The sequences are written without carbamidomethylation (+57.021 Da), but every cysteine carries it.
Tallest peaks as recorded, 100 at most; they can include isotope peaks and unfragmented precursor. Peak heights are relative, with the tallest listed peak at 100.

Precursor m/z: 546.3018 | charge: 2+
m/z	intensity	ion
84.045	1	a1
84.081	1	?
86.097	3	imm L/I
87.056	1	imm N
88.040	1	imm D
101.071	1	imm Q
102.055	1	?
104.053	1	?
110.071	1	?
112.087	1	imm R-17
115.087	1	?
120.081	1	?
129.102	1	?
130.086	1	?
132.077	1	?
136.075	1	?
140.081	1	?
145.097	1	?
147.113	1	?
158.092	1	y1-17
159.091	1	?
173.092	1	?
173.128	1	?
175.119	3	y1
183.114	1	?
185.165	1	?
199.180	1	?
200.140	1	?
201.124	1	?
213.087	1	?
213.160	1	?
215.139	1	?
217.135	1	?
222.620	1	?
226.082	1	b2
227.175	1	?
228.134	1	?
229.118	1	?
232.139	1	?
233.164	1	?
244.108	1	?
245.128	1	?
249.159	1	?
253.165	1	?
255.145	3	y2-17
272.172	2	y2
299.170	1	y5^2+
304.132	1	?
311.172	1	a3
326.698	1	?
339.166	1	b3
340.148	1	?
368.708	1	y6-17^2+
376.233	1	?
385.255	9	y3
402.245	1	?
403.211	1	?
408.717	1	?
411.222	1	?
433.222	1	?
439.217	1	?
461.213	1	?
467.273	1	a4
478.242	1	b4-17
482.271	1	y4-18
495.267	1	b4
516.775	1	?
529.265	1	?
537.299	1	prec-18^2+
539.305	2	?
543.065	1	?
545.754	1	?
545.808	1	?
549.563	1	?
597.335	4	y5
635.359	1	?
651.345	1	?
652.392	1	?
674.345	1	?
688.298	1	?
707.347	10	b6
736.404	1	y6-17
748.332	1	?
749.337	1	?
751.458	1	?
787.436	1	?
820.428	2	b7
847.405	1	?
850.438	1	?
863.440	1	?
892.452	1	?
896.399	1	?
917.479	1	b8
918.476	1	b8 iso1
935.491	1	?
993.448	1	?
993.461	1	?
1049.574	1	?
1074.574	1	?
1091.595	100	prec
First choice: [-17.0265]-QNLRPDIPR
ID confidence: almost certain, 99%
Other possibilities: none in contention
Chemical formula: C47H78N16O14
Matched intensity: 83%
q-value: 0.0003
Observed mass: 1090.589 Da

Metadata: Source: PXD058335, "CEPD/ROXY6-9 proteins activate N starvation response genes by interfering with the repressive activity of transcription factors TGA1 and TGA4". organism=Arabidopsis thaliana. The sample: strain: Col-0; material: root; treatment: biotin 150 µM, 1 h; extract: streptavidin pull-down of biotinylated proteins. Proteins were subjected to digestion with trypsin. Mass spectrometer: Q Exactive HF. Fragments with a clear isotope pattern were recalculated as singly charged ions.